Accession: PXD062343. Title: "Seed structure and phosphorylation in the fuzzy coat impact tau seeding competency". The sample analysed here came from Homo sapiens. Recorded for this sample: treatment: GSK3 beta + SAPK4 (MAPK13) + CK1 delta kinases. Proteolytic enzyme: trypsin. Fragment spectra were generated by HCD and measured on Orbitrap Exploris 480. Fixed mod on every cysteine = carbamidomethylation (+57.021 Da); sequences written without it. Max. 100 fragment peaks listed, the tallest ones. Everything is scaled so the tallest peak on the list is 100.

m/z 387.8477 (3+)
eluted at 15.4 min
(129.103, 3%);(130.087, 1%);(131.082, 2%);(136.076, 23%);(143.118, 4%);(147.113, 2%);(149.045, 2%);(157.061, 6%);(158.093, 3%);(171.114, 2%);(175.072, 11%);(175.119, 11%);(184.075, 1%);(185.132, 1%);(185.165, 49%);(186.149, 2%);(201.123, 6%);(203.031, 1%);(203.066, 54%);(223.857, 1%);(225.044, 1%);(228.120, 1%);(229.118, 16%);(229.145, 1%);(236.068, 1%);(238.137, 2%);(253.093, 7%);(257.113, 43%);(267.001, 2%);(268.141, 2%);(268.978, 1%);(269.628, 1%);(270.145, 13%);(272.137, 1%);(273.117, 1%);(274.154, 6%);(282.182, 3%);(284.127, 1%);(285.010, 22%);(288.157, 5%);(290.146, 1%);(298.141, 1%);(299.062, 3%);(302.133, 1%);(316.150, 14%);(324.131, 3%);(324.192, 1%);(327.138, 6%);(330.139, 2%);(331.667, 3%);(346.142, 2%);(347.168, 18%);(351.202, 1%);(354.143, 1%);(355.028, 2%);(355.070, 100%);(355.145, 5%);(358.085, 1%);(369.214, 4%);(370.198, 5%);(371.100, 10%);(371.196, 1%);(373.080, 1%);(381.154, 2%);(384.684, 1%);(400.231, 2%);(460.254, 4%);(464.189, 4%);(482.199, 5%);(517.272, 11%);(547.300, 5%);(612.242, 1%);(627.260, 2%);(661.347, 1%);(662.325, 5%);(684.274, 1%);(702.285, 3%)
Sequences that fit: {"DHAGTYGLGDR": "secure, 99%"}
PTMs: none; Chemical formula: C48H72N16O18; Theoretical neutral mass: 1160.5210 Da; Explained intensity: 19%; Bonds covered: 9 of 10; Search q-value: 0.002; From protein: Microtubule-associated protein tau (MAPT, P10636); Residues: 13-23; Organism: Homo sapiens; Neutral mass: 1160.521 Da; Cleavage: one end was not made by the enzyme; Order taken from the database: D1-H2
Ion assignments: 136.076 is imm(Y), 347.168 is y3, 175.119 is y1, 517.272 is y5, 253.093 is b2, 482.199 is b5, 662.325 is y6-H2O, 464.189 is b5-H2O, 460.254 is y4, 324.131 is b3, 331.667 is y6-H2O 2+, 158.093 is y1-NH3, 702.285 is b7, 330.139 is y3-NH3, 381.154 is b4, 684.274 is b7-H2O, 272.137 is y2-H2O, 273.117 is y2-NH3, 290.146 is y2